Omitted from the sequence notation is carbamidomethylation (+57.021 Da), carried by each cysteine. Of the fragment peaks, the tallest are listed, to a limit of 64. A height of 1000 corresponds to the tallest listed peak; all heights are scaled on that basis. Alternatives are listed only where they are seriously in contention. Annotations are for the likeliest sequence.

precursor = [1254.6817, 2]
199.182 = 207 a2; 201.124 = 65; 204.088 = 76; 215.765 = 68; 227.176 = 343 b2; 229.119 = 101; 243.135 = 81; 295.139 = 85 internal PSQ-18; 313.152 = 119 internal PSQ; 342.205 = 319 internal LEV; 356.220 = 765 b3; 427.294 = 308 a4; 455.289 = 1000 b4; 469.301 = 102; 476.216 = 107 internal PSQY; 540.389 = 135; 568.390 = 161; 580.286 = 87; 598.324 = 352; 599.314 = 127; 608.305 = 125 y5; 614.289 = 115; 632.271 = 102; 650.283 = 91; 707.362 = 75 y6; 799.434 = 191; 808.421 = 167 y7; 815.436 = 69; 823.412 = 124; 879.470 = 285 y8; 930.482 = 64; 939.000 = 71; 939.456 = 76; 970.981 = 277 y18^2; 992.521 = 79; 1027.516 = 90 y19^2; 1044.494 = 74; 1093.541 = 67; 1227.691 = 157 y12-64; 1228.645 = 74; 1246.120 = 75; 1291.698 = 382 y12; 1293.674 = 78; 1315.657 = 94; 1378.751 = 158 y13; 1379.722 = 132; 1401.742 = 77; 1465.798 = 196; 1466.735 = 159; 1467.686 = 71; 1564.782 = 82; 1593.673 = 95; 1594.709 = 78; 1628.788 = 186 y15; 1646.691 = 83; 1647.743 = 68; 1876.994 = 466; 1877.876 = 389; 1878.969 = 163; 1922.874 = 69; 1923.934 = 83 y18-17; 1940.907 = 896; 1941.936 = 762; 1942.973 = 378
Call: LLEVIPSQYSSPTTIATVM[Oxidation]NLSK, 99%
Mods: oxidation on M19
Formula: C111H186N26O37S
Error: +11.8 ppm
Bond coverage: 11 of 22
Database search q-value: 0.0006
Organism: Homo sapiens
Precursor neutral mass: 2507.349 Da
Stretches of unproven order: P6-Q8, Y9-S10, P12-I15, M19-K23

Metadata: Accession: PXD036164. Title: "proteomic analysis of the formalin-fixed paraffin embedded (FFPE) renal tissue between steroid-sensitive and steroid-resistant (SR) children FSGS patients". Sample organism: Homo sapiens. Experimental condition: material: kidney biopsy, formalin-fixed paraffin-embedded; clinical group: focal segmental glomerulosclerosis (children). Digestion of the proteins employed trypsin. Peptides were fragmented with HCD and the spectra were recorded on Q Exactive HF.